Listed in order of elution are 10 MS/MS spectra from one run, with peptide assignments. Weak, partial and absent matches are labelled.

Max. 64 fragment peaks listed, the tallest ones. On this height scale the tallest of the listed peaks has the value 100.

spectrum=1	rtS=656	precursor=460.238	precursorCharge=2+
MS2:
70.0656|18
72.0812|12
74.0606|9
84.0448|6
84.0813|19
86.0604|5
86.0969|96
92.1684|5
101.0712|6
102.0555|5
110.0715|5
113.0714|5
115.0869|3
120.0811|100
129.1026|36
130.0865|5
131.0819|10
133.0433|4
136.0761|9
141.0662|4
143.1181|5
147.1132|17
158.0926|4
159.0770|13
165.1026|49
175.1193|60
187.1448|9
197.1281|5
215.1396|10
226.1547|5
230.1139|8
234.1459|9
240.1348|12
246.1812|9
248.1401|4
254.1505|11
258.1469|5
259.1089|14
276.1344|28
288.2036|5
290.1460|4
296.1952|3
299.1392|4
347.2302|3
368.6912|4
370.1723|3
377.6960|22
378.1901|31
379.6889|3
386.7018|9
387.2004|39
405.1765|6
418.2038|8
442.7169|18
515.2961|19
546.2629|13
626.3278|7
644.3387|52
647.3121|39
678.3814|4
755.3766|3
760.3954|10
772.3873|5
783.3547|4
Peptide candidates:
  FQEKPDR | 99%
Protein match: Secernin-1 (Scrn1, Q9CZC8); Residues: 337-343; Measured neutral mass: 918.461 Da
Fragment assignments: 120.08 is immonium F | 175.12 is y1 | 644.34 is y5 | 387.20 is y3 | 378.19 is y6-NH3^2+ | 276.13 is b2 | 377.70 is y6-H2O^2+ | 515.30 is y4 | 84.08 is immonium K-NH3 | 70.07 is immonium P | 259.11 is b2-NH3 | 386.70 is y6^2+ | 626.33 is y5-H2O | 405.18 is b3 | 84.04 is immonium E-H2O | 101.07 is immonium Q | 772.39 is y6 | 226.15 is int. KP | 102.06 is immonium E | 258.15 is y4^2+ | 158.09 is y1-NH3 | 248.14 is a2 | 290.15 is y2 | 370.17 is y3-NH3 | 755.38 is y6-NH3

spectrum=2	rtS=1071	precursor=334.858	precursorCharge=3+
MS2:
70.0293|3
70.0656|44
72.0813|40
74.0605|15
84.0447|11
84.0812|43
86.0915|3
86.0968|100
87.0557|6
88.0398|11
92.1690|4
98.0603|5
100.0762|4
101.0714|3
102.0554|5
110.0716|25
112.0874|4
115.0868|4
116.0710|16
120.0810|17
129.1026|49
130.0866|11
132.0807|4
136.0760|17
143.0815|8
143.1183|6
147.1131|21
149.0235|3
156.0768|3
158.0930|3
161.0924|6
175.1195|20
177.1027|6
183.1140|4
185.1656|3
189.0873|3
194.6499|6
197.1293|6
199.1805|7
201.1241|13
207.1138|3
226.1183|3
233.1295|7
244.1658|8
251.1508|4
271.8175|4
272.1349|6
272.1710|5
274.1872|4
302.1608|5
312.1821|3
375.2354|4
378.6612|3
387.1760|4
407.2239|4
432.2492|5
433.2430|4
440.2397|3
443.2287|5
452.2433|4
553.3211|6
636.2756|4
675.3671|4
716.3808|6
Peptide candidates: no reliable match
Measured neutral mass: 1001.552 Da

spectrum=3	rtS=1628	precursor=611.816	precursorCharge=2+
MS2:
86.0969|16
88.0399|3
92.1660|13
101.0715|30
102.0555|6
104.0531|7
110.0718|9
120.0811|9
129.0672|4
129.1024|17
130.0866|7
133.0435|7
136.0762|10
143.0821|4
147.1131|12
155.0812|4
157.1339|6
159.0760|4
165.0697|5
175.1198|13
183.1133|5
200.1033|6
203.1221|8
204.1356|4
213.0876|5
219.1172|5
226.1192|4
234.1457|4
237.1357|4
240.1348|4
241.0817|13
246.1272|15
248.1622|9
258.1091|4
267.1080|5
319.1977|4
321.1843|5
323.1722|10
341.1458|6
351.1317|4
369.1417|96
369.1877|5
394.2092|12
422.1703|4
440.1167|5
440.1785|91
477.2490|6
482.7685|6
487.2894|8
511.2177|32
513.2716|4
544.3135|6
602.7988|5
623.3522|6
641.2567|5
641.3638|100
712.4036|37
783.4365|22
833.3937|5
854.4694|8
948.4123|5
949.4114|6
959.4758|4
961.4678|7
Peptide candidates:
  [-17.0265]-QEQAAAPGPAATK | 99%
Protein match: Cell cycle exit and neuronal differentiation protein 1 (Cend1, Q9JKC6); Residues: 49-61; Measured neutral mass: 1221.617 Da
Fragment assignments: 641.36 is y7 | 369.14 is b3 | 440.18 is b4 | 712.40 is y8 | 511.22 is b5 | 101.07 is immonium Q | 783.44 is y9 | 129.10 is y1-H2O | 241.08 is b2 | 147.11 is y1 | 394.21 is int. PGPAA | 323.17 is int. APGP | 248.16 is y2 | 487.29 is y5 | 854.47 is y10 | 130.09 is y1-NH3 | 482.77 is y11-H2O^2+ | 544.31 is y6 | 623.35 is y7-H2O | 102.06 is immonium E | 341.15 is a3 | 200.10 is int. QA | 321.18 is y7^2+ | 213.09 is a2 | 602.80 is p-H2O^2+ | 833.39 is b9 | 319.20 is y3 | 258.11 is int. EQ | 240.13 is int. AAP | 422.17 is b4-H2O | 155.08 is int. PG | 351.13 is b3-H2O | 226.12 is int. APG | 143.08 is int. AA

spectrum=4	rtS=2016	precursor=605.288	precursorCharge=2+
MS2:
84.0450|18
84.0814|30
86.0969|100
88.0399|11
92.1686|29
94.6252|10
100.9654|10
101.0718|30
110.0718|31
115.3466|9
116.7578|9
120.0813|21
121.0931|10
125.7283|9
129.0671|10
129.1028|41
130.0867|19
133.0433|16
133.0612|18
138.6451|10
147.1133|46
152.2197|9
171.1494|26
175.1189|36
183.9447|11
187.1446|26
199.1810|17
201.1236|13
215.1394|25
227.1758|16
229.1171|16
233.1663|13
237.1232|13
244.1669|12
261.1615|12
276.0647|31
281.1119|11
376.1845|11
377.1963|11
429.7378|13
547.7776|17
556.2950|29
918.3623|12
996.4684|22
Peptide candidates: no confident match
Measured neutral mass: 1208.561 Da

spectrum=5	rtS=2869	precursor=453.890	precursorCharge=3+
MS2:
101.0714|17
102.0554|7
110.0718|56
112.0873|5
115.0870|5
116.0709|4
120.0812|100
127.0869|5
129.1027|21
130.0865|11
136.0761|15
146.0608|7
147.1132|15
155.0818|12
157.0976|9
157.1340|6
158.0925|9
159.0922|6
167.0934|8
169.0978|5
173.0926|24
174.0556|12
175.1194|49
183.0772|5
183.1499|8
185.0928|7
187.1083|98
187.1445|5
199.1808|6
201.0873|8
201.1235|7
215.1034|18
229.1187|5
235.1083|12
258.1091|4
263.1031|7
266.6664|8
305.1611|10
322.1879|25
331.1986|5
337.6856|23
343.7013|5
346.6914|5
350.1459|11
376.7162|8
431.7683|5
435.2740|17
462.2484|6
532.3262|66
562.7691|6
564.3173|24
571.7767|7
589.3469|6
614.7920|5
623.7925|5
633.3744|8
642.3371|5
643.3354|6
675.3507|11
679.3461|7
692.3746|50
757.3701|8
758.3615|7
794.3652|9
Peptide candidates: no reliable match
Measured neutral mass: 1358.648 Da

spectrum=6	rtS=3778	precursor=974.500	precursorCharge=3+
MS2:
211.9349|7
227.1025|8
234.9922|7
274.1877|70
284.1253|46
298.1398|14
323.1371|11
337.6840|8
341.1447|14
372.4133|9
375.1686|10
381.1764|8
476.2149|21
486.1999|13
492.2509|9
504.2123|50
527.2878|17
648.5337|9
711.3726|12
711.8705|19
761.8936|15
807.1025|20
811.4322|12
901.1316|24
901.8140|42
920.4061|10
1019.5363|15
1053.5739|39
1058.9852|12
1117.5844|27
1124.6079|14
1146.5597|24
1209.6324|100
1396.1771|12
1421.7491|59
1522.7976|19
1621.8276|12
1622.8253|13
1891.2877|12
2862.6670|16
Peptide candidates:
  YGPGEPSPVSETVVTPEAAPEKNPVDVR | 90%
Protein match: Neural cell adhesion molecule L1 (L1cam, Q6PGJ3); Residues: 694-721; Measured neutral mass: 2920.478 Da
Fragment assignments: 1209.63 is y23^2+ | 274.19 is y2 | 1421.75 is y13 | 504.21 is b5 | 284.13 is int. PGE | 1053.57 is y9 | 1117.58 is y21^2+ | 901.13 is y26^3+ | 476.21 is a5 | 711.87 is y13^2+ iso1 | 1522.80 is y14 | 527.29 is y9^2+ | 1019.54 is y19^2+ | 761.89 is y14^2+ | 341.14 is int. GPGE | 1124.61 is y10 | 298.14 is int. PEA | 486.20 is b5-H2O | 1622.83 is y15 iso1 | 711.37 is y13^2+ | 811.43 is y15^2+ | 1621.83 is y15 | 375.17 is b4 | 381.18 is int. PGEP | 227.10 is int. EP

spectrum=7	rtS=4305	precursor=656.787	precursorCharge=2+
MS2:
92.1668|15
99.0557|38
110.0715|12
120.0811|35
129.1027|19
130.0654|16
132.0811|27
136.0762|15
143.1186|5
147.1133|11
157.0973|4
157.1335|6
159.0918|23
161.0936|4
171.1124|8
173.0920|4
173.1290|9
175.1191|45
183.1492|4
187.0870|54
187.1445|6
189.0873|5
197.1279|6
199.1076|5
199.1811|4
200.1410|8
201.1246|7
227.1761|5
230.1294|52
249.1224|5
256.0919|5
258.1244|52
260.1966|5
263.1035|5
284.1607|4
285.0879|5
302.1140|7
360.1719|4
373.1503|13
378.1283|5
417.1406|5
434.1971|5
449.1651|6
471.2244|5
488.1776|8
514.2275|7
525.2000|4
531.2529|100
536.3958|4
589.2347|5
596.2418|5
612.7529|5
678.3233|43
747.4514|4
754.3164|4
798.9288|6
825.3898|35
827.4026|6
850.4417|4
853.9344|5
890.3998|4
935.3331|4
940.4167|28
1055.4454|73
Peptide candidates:
  AWDDFFPGSDR | 99%
Protein match: PRA1 family protein 3 (Arl6ip5, Q8R5J9); Residues: 10-20; Measured neutral mass: 1311.559 Da
Fragment assignments: 531.25 is y5 | 1055.45 is y9 | 230.13 is a2 | 258.12 is b2 | 175.12 is y1 | 678.32 is y6 | 825.39 is y7 | 120.08 is immonium F | 940.42 is y8 | 159.09 is immonium W | 373.15 is b3 | 488.18 is b4 | 514.23 is y5-NH3 | 302.11 is int. WD | 417.14 is int. WDD | 378.13 is int. DDF | 434.20 is y4 | 263.10 is int. DF | 612.75 is y10-NH3^2+ | 525.20 is int. DDFF

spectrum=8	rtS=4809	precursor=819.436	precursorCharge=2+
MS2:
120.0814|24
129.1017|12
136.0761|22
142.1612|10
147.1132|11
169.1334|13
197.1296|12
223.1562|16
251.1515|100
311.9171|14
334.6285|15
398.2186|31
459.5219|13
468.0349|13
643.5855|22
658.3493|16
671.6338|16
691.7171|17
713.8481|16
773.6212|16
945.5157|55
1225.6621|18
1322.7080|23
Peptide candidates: unidentified
Measured neutral mass: 1636.857 Da

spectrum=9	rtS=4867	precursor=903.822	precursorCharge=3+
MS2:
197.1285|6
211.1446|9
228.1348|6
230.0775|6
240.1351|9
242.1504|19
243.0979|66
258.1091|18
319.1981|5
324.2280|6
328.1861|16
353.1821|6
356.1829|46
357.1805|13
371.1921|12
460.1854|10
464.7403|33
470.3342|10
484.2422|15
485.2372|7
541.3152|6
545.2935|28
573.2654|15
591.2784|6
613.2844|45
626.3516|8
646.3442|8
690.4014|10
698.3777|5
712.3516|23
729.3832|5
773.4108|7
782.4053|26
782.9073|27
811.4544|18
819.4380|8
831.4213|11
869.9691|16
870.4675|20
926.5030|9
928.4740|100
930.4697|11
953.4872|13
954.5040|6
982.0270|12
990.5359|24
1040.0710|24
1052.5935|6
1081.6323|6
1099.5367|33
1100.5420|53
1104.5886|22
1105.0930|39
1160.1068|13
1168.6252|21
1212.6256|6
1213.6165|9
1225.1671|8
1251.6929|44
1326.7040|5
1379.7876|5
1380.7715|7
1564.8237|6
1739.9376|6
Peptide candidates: no confident match
Measured neutral mass: 2708.444 Da

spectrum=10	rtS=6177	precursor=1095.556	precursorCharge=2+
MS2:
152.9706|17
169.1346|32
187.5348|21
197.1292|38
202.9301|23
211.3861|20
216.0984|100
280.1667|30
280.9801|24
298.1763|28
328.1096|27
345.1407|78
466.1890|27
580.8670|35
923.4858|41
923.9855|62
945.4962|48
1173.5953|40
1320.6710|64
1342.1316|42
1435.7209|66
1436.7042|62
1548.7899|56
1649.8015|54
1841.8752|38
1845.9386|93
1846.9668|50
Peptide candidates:
  SQEPVTLDFLDAELENEIK | 90%
Protein match: Voltage-dependent calcium channel subunit alpha-2/delta-1 (Cacna2d1, O08532); Residues: 553-571; Measured neutral mass: 2189.097 Da
Fragment assignments: 216.10 is b2 | 1845.94 is y16 | 345.14 is b3 | 1435.72 is y12 | 1320.67 is y11 | 923.99 is y16^2+ iso1 | 1548.79 is y13 | 1649.80 is y14 | 945.50 is y8 | 923.49 is y16^2+ | 1173.60 is y10 | 197.13 is int. PV | 169.13 is int. PV-CO | 280.17 is int. PVT-H2O | 298.18 is int. PVT | 328.11 is b3-NH3

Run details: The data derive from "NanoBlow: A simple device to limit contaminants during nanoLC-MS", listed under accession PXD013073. This one is from Mus musculus. Conditions of this sample: material: brain tryptic digest; dose: 100 ng peptide injected. The sample was digested using trypsin. The measurements used Q Exactive as the mass spectrometer and HCD for fragmentation.